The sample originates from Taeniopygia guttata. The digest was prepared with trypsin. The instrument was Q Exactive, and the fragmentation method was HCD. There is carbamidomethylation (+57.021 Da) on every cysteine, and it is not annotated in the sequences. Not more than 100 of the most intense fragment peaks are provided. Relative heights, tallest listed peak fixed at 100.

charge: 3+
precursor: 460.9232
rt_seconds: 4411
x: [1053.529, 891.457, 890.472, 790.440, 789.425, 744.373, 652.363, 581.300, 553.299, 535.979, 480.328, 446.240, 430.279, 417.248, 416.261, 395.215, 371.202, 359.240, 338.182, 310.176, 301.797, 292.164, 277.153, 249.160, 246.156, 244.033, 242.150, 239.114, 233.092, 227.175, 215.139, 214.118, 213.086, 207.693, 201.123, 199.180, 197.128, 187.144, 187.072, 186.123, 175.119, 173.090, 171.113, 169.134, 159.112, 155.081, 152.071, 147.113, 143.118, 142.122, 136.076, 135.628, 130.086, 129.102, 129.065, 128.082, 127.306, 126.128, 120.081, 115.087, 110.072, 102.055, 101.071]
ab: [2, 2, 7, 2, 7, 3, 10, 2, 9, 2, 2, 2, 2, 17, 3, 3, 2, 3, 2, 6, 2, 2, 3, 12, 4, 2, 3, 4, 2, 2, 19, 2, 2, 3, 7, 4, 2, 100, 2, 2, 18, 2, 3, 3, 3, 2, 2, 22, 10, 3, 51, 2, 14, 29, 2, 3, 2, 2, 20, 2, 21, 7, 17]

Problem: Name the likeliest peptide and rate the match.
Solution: {"TLIYTHVTAAYK": "confident, 99%"}

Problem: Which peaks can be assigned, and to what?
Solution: 110.07 [Imm-H] | 129.10 [y1-H2O] | 130.09 [y1-NH3] | 136.08 [Imm-Y] | 147.11 [y1] | 155.08 [int(TA-H2O)] | 173.09 [int(TA)] | 187.14 [a2] | 197.13 [b2-H2O] | 199.18 [int(LI-CO)] | 201.12 [int(VT)] | 215.14 [b2] | 227.18 [int(LI)] | 239.11 [int(TH)] | 277.15 [y5²⁺] | 292.16 [y2-H2O] | 310.18 [y2] | 338.18 [int(THV)] | 395.22 [y7²⁺] | 553.30 [y5] | 652.36 [y6] | 789.43 [y7] | 890.47 [y8] | 1053.53 [y9]

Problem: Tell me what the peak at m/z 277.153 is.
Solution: The peak at m/z 277.153 belongs to y5²⁺, i.e. the last 5 residues (TAAYK), charge 2+.

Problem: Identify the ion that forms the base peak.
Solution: The peak at m/z 187.144 comes from a2, that is, the first 2 residues (TL), charge 1+, minus CO.

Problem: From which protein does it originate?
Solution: superoxide dismutase (CYGB, A0A674GE23), residues 156 to 167.

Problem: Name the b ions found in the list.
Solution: b2.